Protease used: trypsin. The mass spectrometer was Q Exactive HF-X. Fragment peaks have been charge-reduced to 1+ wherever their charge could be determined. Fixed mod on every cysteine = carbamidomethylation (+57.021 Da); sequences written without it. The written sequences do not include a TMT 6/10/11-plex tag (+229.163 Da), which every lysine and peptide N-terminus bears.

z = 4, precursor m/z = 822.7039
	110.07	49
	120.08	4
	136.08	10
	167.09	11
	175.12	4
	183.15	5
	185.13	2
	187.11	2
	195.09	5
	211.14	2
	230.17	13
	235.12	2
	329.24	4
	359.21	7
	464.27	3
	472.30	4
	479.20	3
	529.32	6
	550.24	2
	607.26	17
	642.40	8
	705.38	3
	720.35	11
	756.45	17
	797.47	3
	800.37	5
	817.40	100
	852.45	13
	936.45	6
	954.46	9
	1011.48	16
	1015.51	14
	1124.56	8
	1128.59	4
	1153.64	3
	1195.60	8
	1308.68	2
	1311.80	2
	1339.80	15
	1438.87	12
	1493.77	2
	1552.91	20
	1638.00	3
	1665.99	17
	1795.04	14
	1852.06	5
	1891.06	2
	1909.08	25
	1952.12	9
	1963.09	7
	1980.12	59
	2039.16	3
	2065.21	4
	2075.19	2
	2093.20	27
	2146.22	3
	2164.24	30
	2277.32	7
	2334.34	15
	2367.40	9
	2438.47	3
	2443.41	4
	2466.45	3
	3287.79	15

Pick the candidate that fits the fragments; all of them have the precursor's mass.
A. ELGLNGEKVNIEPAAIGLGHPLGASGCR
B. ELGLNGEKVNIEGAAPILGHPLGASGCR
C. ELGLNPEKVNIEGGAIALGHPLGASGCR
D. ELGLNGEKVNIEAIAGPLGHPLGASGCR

C fits best.

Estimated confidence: near certain
Fragment matches: Imm-H (110.07); internal GH-28 (167.09); y(1) (175.12); internal PL-28 (183.15); internal AI (185.13); internal GH (195.09); internal PL (211.14); cleaved tag (230.17); internal HP (235.12); b(1) (359.21); b(2) (472.30); y(4) (479.20); b(3) (529.32); y(5) (550.24); y(6) (607.26); b(4) (642.40); y(7) (720.35); b(5) (756.45); internal PEKVN (797.47); y(8)-17 (800.37); y(8) (817.40); y(9)-18 (936.45); y(9) (954.46); y(10) (1011.48); y(11) (1124.56); y(21)(2+) (1153.64); y(12) (1195.60); y(13) (1308.68); a(8) (1311.80); b(8) (1339.80); b(9) (1438.87); y(16) (1493.77); b(10) (1552.91); a(11) (1638.00); b(11) (1665.99); b(12) (1795.04); b(13) (1852.06); b(14)-18 (1891.06); b(14) (1909.08); a(15) (1952.12); b(15)-17 (1963.09); b(15) (1980.12); a(16) (2065.21); b(16)-18 (2075.19); b(16) (2093.20); b(17)-18 (2146.22); b(17) (2164.24); b(18) (2277.32); b(19) (2334.34); precursor (3287.79)